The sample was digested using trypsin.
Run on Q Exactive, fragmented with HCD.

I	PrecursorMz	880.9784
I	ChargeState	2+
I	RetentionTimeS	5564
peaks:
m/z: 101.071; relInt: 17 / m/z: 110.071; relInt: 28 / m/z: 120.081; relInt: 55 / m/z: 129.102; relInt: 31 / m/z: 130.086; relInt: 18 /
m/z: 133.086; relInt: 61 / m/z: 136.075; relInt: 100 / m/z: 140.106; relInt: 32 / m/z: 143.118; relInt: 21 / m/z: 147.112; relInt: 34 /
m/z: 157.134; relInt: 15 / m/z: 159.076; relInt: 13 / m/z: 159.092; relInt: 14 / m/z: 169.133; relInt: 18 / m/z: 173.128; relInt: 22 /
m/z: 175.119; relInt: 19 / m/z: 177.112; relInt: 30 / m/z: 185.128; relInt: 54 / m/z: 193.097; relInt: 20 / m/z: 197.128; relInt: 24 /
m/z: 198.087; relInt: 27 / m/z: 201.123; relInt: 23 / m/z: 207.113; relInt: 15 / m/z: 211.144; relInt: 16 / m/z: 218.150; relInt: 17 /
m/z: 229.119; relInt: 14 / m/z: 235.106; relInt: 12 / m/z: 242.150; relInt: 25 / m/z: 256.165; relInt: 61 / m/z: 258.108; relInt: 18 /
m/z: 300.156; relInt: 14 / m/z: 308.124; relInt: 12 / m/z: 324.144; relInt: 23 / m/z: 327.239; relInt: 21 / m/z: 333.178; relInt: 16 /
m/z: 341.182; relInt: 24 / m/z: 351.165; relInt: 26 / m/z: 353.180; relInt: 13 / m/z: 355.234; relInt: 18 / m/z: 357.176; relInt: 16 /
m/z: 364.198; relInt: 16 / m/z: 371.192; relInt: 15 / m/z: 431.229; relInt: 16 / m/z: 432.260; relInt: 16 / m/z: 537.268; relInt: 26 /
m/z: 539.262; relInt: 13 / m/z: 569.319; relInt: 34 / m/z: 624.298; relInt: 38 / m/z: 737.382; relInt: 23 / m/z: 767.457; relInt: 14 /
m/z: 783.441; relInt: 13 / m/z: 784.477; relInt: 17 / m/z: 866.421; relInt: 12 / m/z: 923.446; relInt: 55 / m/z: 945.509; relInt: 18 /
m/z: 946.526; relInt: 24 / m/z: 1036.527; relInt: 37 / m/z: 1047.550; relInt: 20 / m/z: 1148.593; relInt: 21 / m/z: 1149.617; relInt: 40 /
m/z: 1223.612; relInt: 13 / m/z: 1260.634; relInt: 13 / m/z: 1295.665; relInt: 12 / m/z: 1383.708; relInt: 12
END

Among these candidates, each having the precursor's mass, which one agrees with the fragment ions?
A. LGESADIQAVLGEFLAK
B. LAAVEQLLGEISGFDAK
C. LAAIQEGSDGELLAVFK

The peptide is LAAVEQLLGEISGFDAK (B).

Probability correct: 99%
Fragment ions: 101.071 imm Q | 120.081 imm F | 129.102 y1-H2O | 130.086 y1-NH3 | 147.112 y1 | 157.134 a2 | 185.128 b2 | 201.123 y2-NH3 | 218.150 y2 | 242.150 int. AAV | 256.165 b3 | 300.156 int. AVE | 327.239 a4 | 333.178 y3 | 353.180 int. EQL-H2O | 355.234 b4 | 357.176 int. VEQ | 371.192 int. EQL | 537.268 y5 | 624.298 y6 | 737.382 y7 | 866.421 y8 | 923.446 y9 | 1036.527 y10 | 1149.617 y11 | 1260.634 y12-NH3